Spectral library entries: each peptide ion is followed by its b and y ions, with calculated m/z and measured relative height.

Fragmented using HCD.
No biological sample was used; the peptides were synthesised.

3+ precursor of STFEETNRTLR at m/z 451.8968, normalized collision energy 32
1) 583.302   100 [y9^2]
2) 509.767   62 [y8^2]
3) 445.246   34 [y7^2]
4) 175.119   14 [y1]
5) 189.087   13 [b2]
6) 380.725   13 [y6^2]
7) 633.826   8 [y10^2]
8) 389.251   3 [y3]
9) 288.203   2 [y2]
10) 330.201   2 [y5^2]

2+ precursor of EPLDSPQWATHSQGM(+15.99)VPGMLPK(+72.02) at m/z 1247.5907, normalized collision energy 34
1) 455.214   100 [b4]
2) 227.103   76 [b2]
3) 340.187   59 [b3]
4) 219.134   53 [y1]
5) 110.071   52 [imm H]

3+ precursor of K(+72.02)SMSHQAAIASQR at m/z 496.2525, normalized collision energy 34
1) 461.247   100 [y4]
2) 716.405   84 [y7]
3) 645.368   65 [y6]
4) 574.331   62 [y5]
5) 386.176   51 [b6^2]
6) 844.464   47 [y8]
7) 175.119   45 [y1]
8) 390.210   34 [y3]
9) 421.695   26 [b7^2]
10) 643.287   25 [b5]
11) 643.817   20 [y12^2]
12) 491.265   18 [y9^2]
13) 913.420   17 [b8]
14) 288.155   12 [b2]
15) 842.383   11 [b7]
16) 534.781   10 [y10^2]
17) 600.301   9 [y11^2]
18) 1068.554   6 [y10]
19) 771.345   6 [b6]
20) 981.522   5 [y9]
21) 303.178   5 [y2]
22) 419.196   5 [b3]
23) 322.147   5 [b5^2]

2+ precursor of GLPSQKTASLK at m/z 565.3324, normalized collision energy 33
1) 480.280   100 [y9^2]
2) 959.552   26 [y9]
3) 862.499   19 [y8]
4) 147.113   16 [y1]
5) 647.409   12 [y6]
6) 519.314   11 [y5]
7) 431.753   10 [y8^2]
8) 775.467   10 [y7]
9) 171.113   5 [b2]
10) 260.197   4 [y2]
11) 347.229   4 [y3]
12) 418.266   3 [y4]
13) 355.198   2 [b4]
14) 536.822   2 [y10^2]
15) 870.468   2 [b9]
16) 611.351   1 [b6]
17) 983.552   1 [b10]

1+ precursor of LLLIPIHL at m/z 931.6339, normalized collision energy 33
1) 479.298   100 [y4]
2) 269.161   86 [y2]
3) 340.259   42 [b3]
4) 227.175   41 [b2]
5) 592.382   11 [y5]
6) 550.396   8 [b5]
7) 800.539   6 [b7]
8) 382.245   5 [y3]
9) 453.344   5 [b4]
10) 705.466   4 [y6]

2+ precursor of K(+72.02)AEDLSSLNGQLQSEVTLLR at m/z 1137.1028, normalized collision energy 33
1) 175.119   100 [y1]
2) 516.230   58 [b4]
3) 401.203   52 [b3]
4) 272.160   46 [b2]
5) 502.335   38 [y4]
6) 288.203   37 [y2]
7) 945.536   31 [y8]
8) 601.403   26 [y5]
9) 1357.743   23 [y12]
10) 401.287   18 [y3]
11) 716.346   15 [b6]

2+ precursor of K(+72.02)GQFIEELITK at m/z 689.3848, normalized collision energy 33
1) 147.113   100 [y1]
2) 386.203   67 [b3]
3) 248.160   56 [y2]
4) 992.566   53 [y8]
5) 258.145   51 [b2]
6) 1177.646   44 [y10]
7) 732.414   42 [y6]
8) 845.498   39 [y7]
9) 361.245   27 [y3]
10) 474.329   22 [y4]
11) 603.371   20 [y5]
12) 533.272   19 [b4]
13) 1120.625   18 [y9]
14) 904.441   9 [b7]
15) 646.356   8 [b5]
16) 1017.525   4 [b8]

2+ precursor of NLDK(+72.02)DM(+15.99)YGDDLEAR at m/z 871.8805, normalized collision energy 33
1) 775.358   100 [y7]
2) 938.421   74 [y8]
3) 228.134   60 [b2]
4) 1200.484   57 [y10]
5) 175.119   53 [y1]
6) 246.156   43 [y2]
7) 603.310   42 [y5]
8) 1085.457   41 [y9]
9) 488.283   37 [y4]
10) 1515.627   25 [y12]
11) 375.199   20 [y3]
12) 1400.600   19 [y11]
13) 718.337   15 [y6]

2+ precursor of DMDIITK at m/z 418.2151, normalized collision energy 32
1) 248.160   100 [y2]
2) 589.356   85 [y5]
3) 361.245   42 [y3]
4) 147.113   30 [y1]
5) 247.075   24 [b2]
6) 474.329   24 [y4]
7) 362.102   23 [b3]
8) 720.396   5 [y6]
9) 475.186   2 [b4]

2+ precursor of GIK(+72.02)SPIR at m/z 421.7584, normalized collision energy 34
1) 472.288   100 [y4]
2) 672.404   51 [y5]
3) 175.119   39 [y1]
4) 171.113   21 [b2]
5) 385.256   9 [y3]
6) 288.203   3 [y2]
7) 236.648   2 [y4^2]
8) 555.314   1 [b5]

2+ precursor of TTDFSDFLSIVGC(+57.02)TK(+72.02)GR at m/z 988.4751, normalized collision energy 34
1) 318.130   100 [b3]
2) 750.356   46 [y6]
3) 533.304   40 [y4]
4) 232.140   40 [y2]
5) 175.119   36 [y1]
6) 203.103   32 [b2]
7) 432.257   25 [y3]
8) 667.257   25 [b6]
9) 465.198   23 [b4]
10) 814.325   16 [b7]
11) 552.230   12 [b5]
12) 927.409   7 [b8]
13) 1014.441   4 [b9]

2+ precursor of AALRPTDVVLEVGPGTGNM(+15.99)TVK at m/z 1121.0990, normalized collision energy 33
1) 1165.658   100 [b11]
2) 1264.726   88 [b12]
3) 1321.747   79 [b13]
4) 725.394   59 [b7]
5) 977.472   37 [y10]
6) 1036.615   35 [b10]
7) 923.531   30 [b9]
8) 412.267   29 [b4]
9) 824.462   19 [b8]
10) 920.451   17 [y9]
11) 147.113   14 [y1]
12) 347.229   13 [y3]
13) 246.181   13 [y2]
14) 1076.541   13 [y11]
15) 1576.869   13 [b16]
16) 583.332   11 [b11^2]
17) 1318.667   10 [y13]
18) 1747.934   9 [b18]
19) 494.264   8 [y4]
20) 1894.969   8 [b19]
21) 608.307   7 [y5]
22) 665.329   7 [y6]
23) 766.376   6 [y7]
24) 256.166   5 [b3]
25) 1633.891   5 [b17]

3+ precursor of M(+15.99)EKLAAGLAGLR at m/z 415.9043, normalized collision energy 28
1) 416.262   100 [y4]
2) 345.224   39 [y3]
3) 717.360   22 [b7]
4) 586.367   17 [y6]
5) 529.346   7 [y5]
6) 175.119   6 [y1]
7) 589.301   6 [b5]
8) 208.634   5 [y4^2]
9) 657.404   4 [y7]
10) 265.176   3 [y5^2]
11) 288.203   3 [y2]
12) 359.184   3 [b7^2]
13) 518.264   3 [b4]
14) 660.339   3 [b6]
15) 830.444   3 [b8]
16) 277.085   2 [b2]
17) 415.726   2 [b8^2]
18) 405.180   1 [b3]
19) 728.441   1 [y8]

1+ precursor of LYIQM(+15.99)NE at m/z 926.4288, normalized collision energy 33
1) 277.155   100 [b2]
2) 409.139   46 [y3]
3) 390.239   20 [b3]
4) 262.103   18 [y2]
5) 537.197   13 [y4]
6) 518.297   10 [b4]
7) 650.281   5 [y5]
8) 665.333   5 [b5]